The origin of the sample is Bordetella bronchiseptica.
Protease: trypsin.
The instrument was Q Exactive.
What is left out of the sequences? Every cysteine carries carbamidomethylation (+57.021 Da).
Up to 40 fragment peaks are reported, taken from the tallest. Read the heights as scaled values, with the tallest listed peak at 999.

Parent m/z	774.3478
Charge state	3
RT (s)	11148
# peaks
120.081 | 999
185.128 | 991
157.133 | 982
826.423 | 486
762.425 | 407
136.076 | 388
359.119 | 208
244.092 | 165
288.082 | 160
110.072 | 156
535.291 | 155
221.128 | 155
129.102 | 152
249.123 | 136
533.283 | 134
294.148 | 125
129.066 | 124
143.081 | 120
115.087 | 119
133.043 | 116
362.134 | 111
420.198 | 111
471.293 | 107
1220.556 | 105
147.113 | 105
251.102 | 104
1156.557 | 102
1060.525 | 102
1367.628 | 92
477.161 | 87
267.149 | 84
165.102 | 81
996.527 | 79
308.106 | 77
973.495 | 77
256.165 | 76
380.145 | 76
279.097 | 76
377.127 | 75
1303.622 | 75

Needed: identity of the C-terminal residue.
That is lysine (K).

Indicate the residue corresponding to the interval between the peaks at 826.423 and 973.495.
Gap of 147.072 observed, consistent with residue mass 147.068 for phenylalanine (F).

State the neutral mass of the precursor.
2320.022 Da, the result of (m/z minus 1.00728) times 3.

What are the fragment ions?
110.07 (immonium H), 115.09 (internal-AA-CO), 120.08 (immonium F), 129.07 (internal-AG), 129.10 (y1-H2O), 133.04 (immonium C(cam)), 136.08 (immonium Y), 143.08 (internal-AA), 147.11 (y1), 157.13 (a2), 185.13 (b2), 221.13 (internal-TF-CO), 244.09 (internal-AGD), 249.12 (internal-TF), 251.10 (internal-DY-CO), 256.17 (b3), 279.10 (internal-DY), 288.08 (internal-GDD), 294.15 (y2), 308.11 (internal-FC), 359.12 (internal-AGDD), 362.13 (internal-DYT-H2O), 380.15 (internal-DYT), 420.20 (internal-PGHGA), 471.29 (y5-CH4SO), 533.28 (internal-PGHGAL), 535.29 (y5), 762.43 (y8-CH4SO), 826.42 (y8), 973.50 (y9), 996.53 (y10-CH4SO), 1060.53 (y10), 1156.56 (y11-CH4SO), 1220.56 (y11), 1303.62 (y12-CH4SO), 1367.63 (y12)

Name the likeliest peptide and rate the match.
LAAGDDYTFFCSFPGHGALM(ox)K
Confidence in the match: 99%

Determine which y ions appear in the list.
y1, y2, y5, y8, y9, y10, y11 and y12.

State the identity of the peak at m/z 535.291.
That's y5 at m/z 535.291, in other words the last 5 residues (GALMK), charge 1+.